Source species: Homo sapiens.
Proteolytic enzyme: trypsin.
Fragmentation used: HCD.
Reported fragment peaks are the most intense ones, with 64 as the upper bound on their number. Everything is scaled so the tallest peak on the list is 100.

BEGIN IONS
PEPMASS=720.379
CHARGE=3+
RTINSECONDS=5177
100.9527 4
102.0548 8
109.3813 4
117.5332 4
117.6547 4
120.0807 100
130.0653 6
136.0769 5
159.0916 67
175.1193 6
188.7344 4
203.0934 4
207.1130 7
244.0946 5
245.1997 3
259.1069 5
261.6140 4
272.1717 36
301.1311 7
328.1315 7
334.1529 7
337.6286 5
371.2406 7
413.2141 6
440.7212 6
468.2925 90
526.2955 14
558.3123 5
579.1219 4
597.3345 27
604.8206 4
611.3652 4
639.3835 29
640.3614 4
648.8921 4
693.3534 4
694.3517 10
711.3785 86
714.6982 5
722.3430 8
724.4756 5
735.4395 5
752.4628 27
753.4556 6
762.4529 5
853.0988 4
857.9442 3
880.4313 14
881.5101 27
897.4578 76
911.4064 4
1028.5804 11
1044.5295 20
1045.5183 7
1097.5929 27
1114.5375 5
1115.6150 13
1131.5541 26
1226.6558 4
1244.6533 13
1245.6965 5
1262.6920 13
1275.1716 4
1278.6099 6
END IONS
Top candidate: [+42.0106]-KNQLLLEFSFWNEPVPR, probability 0.99
Mods: acetylation on the N-terminus
Matched intensity: 86%
Backbone bonds with an ion: 14 of 16
Protein match: Protein NipSnap homolog 2 (NIPSNAP2, O75323)
Location: 165-181
Labelled peaks: {"immonium E": 102.0548, "immonium F": 120.0807, "immonium W": 159.0916, "y1+": 175.1193, "b3++": 207.1130, "internal-NE": 244.0946, "y2+": 272.1717, "internal-WN": 301.1311, "internal-FW": 334.1529, "y3+": 371.2406, "b3+": 413.2141, "y7-NH3++": 440.7212, "y4+": 468.2925, "b4+": 526.2955, "b9++": 558.3123, "y5+": 597.3345, "b5+": 639.3835, "y6-NH3+": 694.3517, "y6+": 711.3785, "prec-NH3+++": 714.6982, "a6+": 724.4756, "b6-NH3+": 735.4395, "b6+": 752.4628, "y7-NH3+": 880.4313, "b7+": 881.5101, "y7+": 897.4578, "b8+": 1028.5804, "y8+": 1044.5295, "b9-H2O+": 1097.5929, "y9-NH3+": 1114.5375, "b9+": 1115.6150, "y9+": 1131.5541, "b10-H2O+": 1244.6533, "b10+": 1262.6920, "y10+": 1278.6099}